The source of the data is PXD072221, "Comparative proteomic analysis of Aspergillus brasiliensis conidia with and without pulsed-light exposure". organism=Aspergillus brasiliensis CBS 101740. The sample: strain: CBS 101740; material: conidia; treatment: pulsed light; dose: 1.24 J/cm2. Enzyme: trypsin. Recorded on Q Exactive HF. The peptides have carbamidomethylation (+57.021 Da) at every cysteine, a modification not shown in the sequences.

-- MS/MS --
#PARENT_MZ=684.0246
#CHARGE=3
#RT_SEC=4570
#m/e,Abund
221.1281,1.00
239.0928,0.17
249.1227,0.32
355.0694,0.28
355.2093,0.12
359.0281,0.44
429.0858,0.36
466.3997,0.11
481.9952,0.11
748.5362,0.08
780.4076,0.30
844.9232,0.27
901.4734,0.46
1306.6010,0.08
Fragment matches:
y3 +HAK	355.2093
y14^2	780.4076
y15^2 +E	844.9232
y16^2 +L	901.4734
b2 +TF	249.1227
a2	221.1281
Rank 1: TFLEGVIRDAVTYTEHAK (prob. 60%); else something unlisted (prob. 40%)